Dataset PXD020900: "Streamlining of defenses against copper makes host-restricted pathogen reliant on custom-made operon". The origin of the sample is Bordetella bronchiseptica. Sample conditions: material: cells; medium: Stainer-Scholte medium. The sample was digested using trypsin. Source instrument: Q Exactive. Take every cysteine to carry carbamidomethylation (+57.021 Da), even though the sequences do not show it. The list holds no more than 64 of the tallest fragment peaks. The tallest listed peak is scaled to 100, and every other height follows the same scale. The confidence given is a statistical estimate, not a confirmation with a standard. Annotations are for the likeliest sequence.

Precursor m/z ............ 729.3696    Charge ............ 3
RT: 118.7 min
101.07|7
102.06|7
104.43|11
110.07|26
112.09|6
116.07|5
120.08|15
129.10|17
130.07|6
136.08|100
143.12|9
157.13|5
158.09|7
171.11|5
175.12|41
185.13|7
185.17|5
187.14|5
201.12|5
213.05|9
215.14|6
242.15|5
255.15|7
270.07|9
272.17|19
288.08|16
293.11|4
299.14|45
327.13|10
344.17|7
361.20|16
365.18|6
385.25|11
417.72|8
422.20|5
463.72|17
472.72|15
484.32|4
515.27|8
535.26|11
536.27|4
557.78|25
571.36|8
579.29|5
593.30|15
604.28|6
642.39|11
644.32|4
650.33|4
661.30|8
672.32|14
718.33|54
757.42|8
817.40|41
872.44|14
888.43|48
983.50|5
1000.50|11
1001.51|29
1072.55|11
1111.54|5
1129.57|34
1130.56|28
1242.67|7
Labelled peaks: 175.12 y1 | 361.20 y2 | 604.28 y4 | 661.30 y5 | 718.33 y6 | 817.40 y7 | 888.43 y8 | 1001.51 y9 | 1072.55 y10 | 1129.57 y11 | 1242.67 y12 | 535.26 b4 | 672.32 b5 | 365.18 b6++ | 422.20 b7++ | 472.72 b8++ | 557.78 b10++ | 593.30 b11++ | 158.09 y1-NH3 | 344.17 y2-NH3 | 983.50 y9-H2O | 463.72 b8-H2O++ | 644.32 a5 | 143.12 int LG-CO | 157.13 int AL-CO | 171.11 int LG | 185.13 int AL | 187.14 int TL-CO | 215.14 int TL | 242.15 int LGA | 101.07 imm(Q) | 102.06 imm(E) | 110.07 imm(H) | 112.09 imm(R-NH3) | 136.08 imm(Y)
Leading candidate: RQSYHGNTLGALAVGGNEWR
Match probability: 0.99
Chemical formula: C94H144N32O29; Share of listed intensity explained: 66%; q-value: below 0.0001; Organism: Bordetella bronchiseptica; Order not fixed by the main ion series: R1-Y4, N17-E18
Looks chimeric with: YYEQDDASVLPR [z=2] - 272.17 y2 | 327.13 b2 | 385.25 y3 | 484.32 y4 | 571.36 y5 | 642.39 y6 | 757.42 y7 | 872.44 y8 | 1000.50 y9